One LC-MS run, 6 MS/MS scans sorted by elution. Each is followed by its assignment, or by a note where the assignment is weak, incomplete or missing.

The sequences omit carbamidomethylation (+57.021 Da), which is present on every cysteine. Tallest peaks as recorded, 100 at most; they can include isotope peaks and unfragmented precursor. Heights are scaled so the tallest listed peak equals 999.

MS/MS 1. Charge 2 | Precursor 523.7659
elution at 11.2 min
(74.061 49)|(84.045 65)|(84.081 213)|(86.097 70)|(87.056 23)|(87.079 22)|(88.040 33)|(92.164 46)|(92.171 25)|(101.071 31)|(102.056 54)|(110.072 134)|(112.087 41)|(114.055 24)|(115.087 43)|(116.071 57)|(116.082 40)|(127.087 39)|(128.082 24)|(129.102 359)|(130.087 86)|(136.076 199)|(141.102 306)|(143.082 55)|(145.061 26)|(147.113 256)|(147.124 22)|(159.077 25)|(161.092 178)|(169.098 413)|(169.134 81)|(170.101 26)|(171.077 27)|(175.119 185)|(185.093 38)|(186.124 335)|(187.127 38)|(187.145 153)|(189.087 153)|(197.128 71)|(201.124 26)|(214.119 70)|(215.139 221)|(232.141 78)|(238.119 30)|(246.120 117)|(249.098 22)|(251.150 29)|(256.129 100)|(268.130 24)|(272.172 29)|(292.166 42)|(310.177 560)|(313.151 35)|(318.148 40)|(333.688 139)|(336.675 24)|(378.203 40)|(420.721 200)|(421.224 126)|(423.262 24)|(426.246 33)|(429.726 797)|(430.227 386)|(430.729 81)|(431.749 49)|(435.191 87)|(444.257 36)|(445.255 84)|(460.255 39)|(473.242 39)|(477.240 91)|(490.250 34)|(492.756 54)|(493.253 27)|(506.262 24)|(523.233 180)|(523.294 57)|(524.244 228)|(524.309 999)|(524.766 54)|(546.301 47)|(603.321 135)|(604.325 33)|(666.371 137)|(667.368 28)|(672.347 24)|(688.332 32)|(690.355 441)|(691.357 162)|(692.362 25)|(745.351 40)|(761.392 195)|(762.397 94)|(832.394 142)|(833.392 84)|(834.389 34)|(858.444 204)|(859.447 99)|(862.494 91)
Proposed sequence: TSPASGTGAAAR
Estimated probability: 0.99
Modified residues: none; Bond coverage: 8 of 11; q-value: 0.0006; Protein match: Protein shisa-7 (Shisa7, Q8C3Q5)
Peak identities: 74.061 is a1+, 112.087 is R-NH3 immonium, 161.092 is a2+, 171.077 is b2-H2O+, 175.119 is y1+, 189.087 is b2+, 214.119 is AAA internal, 238.119 is SPA-H2O internal, 256.129 is SPA internal, 268.130 is b3-H2O+, 313.151 is PASG internal, 336.675 is y8-H2O++, 420.721 is y10-H2O++, 421.224 is y10-H2O++ isotope, 429.726 is y10++, 430.227 is y10++ isotope, 430.729 is y10++ 2nd isotope, 445.255 is y5+, 473.242 is y11++, 546.301 is y6+, 603.321 is y7+, 604.325 is y7+ isotope, 672.347 is y8-H2O+, 690.355 is y8+, 691.357 is y8+ isotope, 692.362 is y8+ 2nd isotope, 761.392 is y9+, 762.397 is y9+ isotope, 858.444 is y10+, 859.447 is y10+ isotope

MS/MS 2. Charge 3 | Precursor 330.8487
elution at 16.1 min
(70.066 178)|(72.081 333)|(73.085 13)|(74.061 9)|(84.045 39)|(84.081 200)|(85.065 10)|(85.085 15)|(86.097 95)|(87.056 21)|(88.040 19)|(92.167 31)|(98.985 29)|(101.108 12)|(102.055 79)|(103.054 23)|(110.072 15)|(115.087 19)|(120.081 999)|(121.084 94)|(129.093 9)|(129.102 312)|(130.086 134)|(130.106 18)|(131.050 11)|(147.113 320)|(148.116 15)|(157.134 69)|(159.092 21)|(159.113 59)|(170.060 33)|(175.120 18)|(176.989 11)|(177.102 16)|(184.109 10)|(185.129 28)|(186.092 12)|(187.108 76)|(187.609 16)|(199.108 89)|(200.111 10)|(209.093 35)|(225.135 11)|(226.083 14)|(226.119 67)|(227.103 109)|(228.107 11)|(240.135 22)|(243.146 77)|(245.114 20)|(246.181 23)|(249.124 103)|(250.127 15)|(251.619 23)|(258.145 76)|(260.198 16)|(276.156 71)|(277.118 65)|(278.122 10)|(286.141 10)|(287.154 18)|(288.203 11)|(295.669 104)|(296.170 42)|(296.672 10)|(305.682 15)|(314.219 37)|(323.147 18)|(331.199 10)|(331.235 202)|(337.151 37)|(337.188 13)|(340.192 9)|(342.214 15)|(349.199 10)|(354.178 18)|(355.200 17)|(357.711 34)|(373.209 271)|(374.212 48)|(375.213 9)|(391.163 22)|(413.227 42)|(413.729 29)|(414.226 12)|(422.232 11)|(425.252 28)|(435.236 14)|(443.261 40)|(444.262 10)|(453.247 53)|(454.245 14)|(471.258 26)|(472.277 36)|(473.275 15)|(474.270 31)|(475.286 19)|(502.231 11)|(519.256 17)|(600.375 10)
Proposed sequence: FELDIPEK
Estimated probability: 0.25
Other contenders: FELDIEPK (0.10)
Peak identities (top candidate): 70.066 is P immonium, 74.061 is y1++, 84.045 is E-H2O immonium, 84.081 is K-NH3 immonium, 85.085 is K-NH3 immonium isotope, 86.097 is L/I immonium, 88.040 is D immonium, 101.108 is K immonium, 102.055 is E immonium, 120.081 is F immonium, 121.084 is F immonium isotope, 129.102 is y1-H2O+, 130.086 is y1-NH3+, 130.106 is y1-H2O+ isotope, 147.113 is y1+, 148.116 is y1+ isotope, 187.108 is y3++, 187.609 is y3++ isotope, 199.108 is PE-CO internal, 200.111 is PE-CO internal isotope, 209.093 is PE-H2O internal, 227.103 is PE internal, 228.107 is PE internal isotope, 249.124 is a2+, 250.127 is a2+ isotope, 258.145 is y2-H2O+, 276.156 is y2+, 277.118 is b2+, 278.122 is b2+ isotope, 355.200 is y3-H2O+, 373.209 is y3+, 374.212 is y3+ isotope, 375.213 is y3+ 2nd isotope

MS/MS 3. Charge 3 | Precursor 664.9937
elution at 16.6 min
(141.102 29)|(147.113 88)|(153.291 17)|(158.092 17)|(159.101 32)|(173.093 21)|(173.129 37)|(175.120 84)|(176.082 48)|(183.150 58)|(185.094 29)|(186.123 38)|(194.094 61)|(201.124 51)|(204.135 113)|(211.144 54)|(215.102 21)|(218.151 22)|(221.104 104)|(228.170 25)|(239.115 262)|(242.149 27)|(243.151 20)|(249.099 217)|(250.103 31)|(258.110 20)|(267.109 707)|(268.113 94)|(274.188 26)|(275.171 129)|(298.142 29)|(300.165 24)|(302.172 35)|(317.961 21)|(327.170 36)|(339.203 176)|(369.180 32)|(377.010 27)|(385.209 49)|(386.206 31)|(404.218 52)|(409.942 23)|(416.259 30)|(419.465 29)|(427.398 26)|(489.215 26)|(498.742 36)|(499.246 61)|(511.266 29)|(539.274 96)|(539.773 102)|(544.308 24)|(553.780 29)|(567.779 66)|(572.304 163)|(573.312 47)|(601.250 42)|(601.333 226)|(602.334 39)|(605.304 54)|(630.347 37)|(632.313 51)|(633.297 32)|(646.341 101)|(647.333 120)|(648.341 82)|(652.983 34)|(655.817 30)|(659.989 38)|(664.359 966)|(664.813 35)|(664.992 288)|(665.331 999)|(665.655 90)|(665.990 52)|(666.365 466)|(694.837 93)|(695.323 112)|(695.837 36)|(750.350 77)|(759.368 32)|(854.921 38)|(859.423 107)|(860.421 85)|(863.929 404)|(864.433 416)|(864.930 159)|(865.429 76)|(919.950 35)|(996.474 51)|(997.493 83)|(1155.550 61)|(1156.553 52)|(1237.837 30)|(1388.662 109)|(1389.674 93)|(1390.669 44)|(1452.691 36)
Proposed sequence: HEPLQPSAHHSAEPAEAGK
Estimated probability: 0.99
Modified residues: none; Bond coverage: 9 of 18; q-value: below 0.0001; Protein match: Methyl-CpG-binding protein 2 (Mecp2, Q9Z2D6)
Peak identities: 147.113 is y1+, 183.150 is PL-CO internal, 185.094 is PS internal, 186.123 is y2-H2O+, 194.094 is y4-NH3++, 204.135 is y2+, 211.144 is PL internal, 239.115 is a2+, 242.149 is LQ internal, 249.099 is b2-H2O+, 250.103 is b2-H2O+ isotope, 258.110 is EAG internal, 267.109 is b2+, 268.113 is b2+ isotope, 275.171 is y3+, 298.142 is AEP internal, 339.203 is PLQ internal, 369.180 is AEPA internal, 386.206 is y4-H2O+, 404.218 is y4+, 498.742 is y10++, 499.246 is b9++, 567.779 is b10++, 572.304 is y6+, 573.312 is y6+ isotope, 605.304 is b5+, 664.992 is p+++, 694.837 is y14++, 750.350 is y15-NH3++, 854.921 is y17-H2O++, 859.423 is y9+, 860.421 is y9+ isotope, 863.929 is y17++, 864.433 is y17++ isotope, 864.930 is y17++ 2nd isotope, 865.429 is y17++ 3rd isotope, 919.950 is y18-NH3++, 996.474 is y10+, 997.493 is b9+, 1388.662 is y14+, 1389.674 is y14+ isotope, 1390.669 is y14+ 2nd isotope

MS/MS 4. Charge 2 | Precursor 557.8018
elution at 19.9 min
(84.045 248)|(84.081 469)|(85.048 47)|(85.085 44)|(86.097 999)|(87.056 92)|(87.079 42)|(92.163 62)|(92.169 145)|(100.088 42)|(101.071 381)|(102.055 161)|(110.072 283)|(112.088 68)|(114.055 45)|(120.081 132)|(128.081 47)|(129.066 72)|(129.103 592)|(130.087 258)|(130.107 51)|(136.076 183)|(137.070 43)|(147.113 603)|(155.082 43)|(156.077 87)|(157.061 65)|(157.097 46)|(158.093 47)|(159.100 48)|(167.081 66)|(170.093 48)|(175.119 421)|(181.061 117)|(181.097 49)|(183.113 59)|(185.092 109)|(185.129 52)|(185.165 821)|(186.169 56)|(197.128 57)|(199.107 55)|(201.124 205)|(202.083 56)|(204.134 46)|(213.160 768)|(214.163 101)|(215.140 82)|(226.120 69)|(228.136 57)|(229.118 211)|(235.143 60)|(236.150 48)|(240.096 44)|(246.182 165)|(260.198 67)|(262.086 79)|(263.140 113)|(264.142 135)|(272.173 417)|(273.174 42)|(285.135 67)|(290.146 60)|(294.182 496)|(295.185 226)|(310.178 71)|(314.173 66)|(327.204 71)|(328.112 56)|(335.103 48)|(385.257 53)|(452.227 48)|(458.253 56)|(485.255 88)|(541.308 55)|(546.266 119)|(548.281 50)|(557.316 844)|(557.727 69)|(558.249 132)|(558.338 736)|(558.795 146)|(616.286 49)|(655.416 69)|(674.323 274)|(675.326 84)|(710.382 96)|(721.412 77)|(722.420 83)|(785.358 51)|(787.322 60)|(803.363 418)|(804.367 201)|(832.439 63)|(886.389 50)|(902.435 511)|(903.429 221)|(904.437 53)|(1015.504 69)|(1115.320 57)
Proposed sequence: VLVEQQQDR
Estimated probability: 0.99
Modified residues: none; Bond coverage: 6 of 8; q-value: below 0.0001; Protein match: Protein DDI1 homolog 2 (Ddi2, A2ADY9)
Peak identities: 84.045 is E-H2O immonium, 85.048 is E-H2O immonium isotope, 86.097 is L/I immonium, 101.071 is Q immonium, 102.055 is E immonium, 112.088 is R-NH3 immonium, 158.093 is y1-NH3+, 175.119 is y1+, 185.165 is a2+, 186.169 is a2+ isotope, 213.160 is b2+, 214.163 is b2+ isotope, 290.146 is y2+, 546.266 is y4+, 674.323 is y5+, 675.326 is y5+ isotope, 785.358 is y6-H2O+, 803.363 is y6+, 804.367 is y6+ isotope, 902.435 is y7+

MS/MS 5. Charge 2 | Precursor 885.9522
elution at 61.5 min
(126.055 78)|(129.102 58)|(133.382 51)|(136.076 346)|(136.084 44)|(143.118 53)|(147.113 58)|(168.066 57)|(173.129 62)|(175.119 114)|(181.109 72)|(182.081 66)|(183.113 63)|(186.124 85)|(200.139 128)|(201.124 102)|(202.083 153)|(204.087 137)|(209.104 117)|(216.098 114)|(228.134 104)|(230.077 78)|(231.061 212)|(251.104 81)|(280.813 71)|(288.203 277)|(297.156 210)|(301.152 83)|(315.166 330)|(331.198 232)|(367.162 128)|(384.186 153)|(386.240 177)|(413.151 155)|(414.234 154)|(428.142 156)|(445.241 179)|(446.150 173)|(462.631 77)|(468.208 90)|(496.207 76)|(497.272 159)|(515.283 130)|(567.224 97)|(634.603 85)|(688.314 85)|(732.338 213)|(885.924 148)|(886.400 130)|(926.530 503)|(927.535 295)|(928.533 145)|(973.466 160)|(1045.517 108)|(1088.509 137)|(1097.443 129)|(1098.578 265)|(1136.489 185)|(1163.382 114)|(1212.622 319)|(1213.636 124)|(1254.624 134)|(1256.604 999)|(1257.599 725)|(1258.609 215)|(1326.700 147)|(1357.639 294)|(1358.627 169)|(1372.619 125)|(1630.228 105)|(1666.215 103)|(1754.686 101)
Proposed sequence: ISNVTPADAGIYYCVK
Estimated probability: 0.99
Modified residues: only the fixed ones; Bond coverage: 7 of 15; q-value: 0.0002; Protein match: Tyrosine-protein phosphatase non-receptor type substrate 1 (Sirpa, P97797)
Peak identities: 129.102 is y1-H2O+, 136.076 is Y immonium, 147.113 is y1+, 173.129 is a2+, 183.113 is b2-H2O+, 201.124 is b2+, 297.156 is b3-H2O+, 301.152 is SNV internal, 315.166 is b3+, 386.240 is a4+, 414.234 is b4+, 497.272 is b5-H2O+, 515.283 is b5+, 732.338 is y5+, 1088.509 is y9+, 1256.604 is y11+, 1257.599 is y11+ isotope, 1258.609 is y11+ 2nd isotope, 1357.639 is y12+

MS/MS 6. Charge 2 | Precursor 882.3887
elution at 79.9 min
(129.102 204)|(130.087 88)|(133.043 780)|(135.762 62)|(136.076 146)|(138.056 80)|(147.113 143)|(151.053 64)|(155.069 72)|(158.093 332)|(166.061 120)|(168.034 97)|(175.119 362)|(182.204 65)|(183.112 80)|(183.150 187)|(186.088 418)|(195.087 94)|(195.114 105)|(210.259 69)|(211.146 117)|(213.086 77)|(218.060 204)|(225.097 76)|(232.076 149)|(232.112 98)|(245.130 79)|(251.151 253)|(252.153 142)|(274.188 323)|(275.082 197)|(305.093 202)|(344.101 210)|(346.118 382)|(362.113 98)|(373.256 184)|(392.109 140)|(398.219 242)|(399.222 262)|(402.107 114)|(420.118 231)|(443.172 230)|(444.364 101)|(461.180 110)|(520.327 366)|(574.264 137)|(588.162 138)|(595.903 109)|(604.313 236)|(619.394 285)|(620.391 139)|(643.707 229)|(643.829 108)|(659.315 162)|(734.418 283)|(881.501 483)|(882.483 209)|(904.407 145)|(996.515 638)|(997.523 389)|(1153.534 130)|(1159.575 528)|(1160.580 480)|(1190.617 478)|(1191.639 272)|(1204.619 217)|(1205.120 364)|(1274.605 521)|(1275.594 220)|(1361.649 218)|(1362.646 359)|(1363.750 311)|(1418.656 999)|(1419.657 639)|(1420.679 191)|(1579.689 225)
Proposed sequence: NACGSDYDFDVFVVR
Estimated probability: 0.99
Modified residues: only the fixed ones; Bond coverage: 12 of 14; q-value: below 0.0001; Protein match: NADH dehydrogenase [ubiquinone] flavoprotein 1, mitochondrial (Ndufv1, Q91YT0)
Peak identities: 133.043 is C(cam) immonium, 136.076 is Y immonium, 158.093 is a2+, 175.119 is y1+, 186.088 is b2+, 218.060 is CG internal, 232.076 is AC internal, 274.188 is y2+, 305.093 is CGS internal, 346.118 is b3+, 373.256 is y3+, 420.118 is CGSD internal, 520.327 is y4+, 619.394 is y5+, 734.418 is y6+, 996.515 is y8+, 997.523 is y8+ isotope, 1159.575 is y9+, 1160.580 is y9+ isotope, 1274.605 is y10+, 1361.649 is y11+, 1362.646 is y11+ isotope, 1418.656 is y12+, 1419.657 is y12+ isotope

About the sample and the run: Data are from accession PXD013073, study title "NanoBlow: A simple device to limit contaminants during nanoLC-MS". Material from Mus musculus was analysed. The sample: material: brain tryptic digest; dose: 100 ng peptide injected. The proteins had been digested by trypsin. The instrument in this experiment was Q Exactive; ions were fragmented by HCD.